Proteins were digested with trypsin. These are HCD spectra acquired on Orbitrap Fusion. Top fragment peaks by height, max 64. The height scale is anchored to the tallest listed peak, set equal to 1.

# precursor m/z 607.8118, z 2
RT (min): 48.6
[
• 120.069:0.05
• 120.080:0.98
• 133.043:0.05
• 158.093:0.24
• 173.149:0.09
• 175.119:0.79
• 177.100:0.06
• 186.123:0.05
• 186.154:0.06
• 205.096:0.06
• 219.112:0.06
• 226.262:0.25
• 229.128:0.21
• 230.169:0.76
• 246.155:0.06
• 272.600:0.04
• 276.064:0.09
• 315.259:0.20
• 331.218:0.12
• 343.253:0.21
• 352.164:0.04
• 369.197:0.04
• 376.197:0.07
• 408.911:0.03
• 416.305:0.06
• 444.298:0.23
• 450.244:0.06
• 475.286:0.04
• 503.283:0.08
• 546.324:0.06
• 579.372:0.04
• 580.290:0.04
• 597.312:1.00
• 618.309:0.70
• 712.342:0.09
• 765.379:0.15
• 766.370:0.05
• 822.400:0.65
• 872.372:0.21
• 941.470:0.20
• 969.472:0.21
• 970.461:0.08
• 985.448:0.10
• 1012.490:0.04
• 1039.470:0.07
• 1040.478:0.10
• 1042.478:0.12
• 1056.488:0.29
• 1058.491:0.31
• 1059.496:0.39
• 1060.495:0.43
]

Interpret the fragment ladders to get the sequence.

The 2+ precursor at m/z 607.8118 corresponds to a neutral mass of 1213.609 Da.

Reading the y ions from the C-terminus, with water plus a proton (19.018) as the start:
y1 175.119: +156.101 = R
y2 246.155: +71.036 = A
y4 450.244: +204.089 = tentatively F + G, order unknown
y5 597.312: +147.068 = F
y6 712.342: +115.030 = D
y7 872.372: +160.030 = C(+57.02)
How far from the last y ion to MH+? 342.24 = L/I with the terminal +229.16

b fragments, read from the N-terminus, starting with one proton (1.007):
b1 343.253: +342.246 = L/I with the terminal +229.16
b2 503.283: +160.030 = C(+57.02)
b3 618.309: +115.026 = D
b4 765.379: +147.070 = F
b5 822.400: +57.021 = G
b6 969.472: +147.072 = F
Going from the last b ion to the whole peptide (MH+ minus water): 227.13 = tentatively A + R, or L/I + N, or Q + V, order unknown

Calculated mass 1213.612 Da; matched peptide (+229.16)-LC(+57.02)DFGFAR. Note that the steps do not separate L from I.

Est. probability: 99%
Peak identities: 120.08 (Imm-F), 133.04 (Imm-C(cam)), 158.09 (y1-NH3), 175.12 (y1), 177.10 (int FG-CO), 205.10 (int FG), 219.11 (int FA), 229.13 (y2-NH3), 230.17 (intact tag), 246.16 (y2), 276.06 (int C(+57.02)D), 315.26 (a1), 343.25 (b1), 352.16 (int FGF), 376.20 (y3-NH3), 450.24 (y4), 475.29 (a2), 503.28 (b2), 580.29 (y5-NH3), 597.31 (y5), 618.31 (b3), 712.34 (y6), 765.38 (b4), 822.40 (b5), 872.37 (y7), 941.47 (a6), 969.47 (b6)